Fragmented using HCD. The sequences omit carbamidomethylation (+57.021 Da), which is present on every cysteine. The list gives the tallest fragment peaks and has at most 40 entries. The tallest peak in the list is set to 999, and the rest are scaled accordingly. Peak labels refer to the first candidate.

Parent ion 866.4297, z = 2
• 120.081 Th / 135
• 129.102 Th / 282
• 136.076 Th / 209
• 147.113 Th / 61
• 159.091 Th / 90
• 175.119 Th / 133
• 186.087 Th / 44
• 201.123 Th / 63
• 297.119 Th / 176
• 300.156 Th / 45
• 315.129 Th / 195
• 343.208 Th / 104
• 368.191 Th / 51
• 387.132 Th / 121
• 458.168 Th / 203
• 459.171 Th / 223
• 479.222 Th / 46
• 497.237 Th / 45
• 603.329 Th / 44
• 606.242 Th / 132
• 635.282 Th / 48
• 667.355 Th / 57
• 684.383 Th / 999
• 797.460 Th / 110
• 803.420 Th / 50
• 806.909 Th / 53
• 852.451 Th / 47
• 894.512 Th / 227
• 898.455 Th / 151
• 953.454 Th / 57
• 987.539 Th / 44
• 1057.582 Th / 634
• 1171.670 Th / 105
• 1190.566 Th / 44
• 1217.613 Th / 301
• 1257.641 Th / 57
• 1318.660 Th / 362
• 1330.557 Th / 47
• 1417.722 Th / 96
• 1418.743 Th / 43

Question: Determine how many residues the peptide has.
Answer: 15 residues long.

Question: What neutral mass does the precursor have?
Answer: Subtract 1.00728 from the m/z and multiply the result by 2: 1730.845 Da.

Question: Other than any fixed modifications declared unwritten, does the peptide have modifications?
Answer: Modifications to report: none.

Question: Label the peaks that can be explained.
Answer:
- 175.119: y1 +R
- 343.208: y3 +PA
- 684.383: y6 +PPF
- 797.460: y7 +L
- 1057.582: y9 +PY
- 1217.613: y10 +C
- 1318.660: y11 +T
- 1417.722: y12 +V
- 315.129: b3 +EGQ
- 667.355: y6-17
- 297.119: b3-18
- 497.237: b5-18
- 186.087: int(GQ)
- 201.123: int(VT)
- 120.081: Imm-F
- 136.076: Imm-Y

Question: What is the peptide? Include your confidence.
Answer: EGQVTCPYLPPFPAR
Probability correct: 0.99

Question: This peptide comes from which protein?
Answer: Large ribosomal subunit protein mL38 (MRPL38, Q96DV4), residues 247 to 261.

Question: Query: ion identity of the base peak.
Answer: The ion y6 gives the peak at m/z 684.383; it corresponds to the last 6 residues (PPFPAR), charge 1+.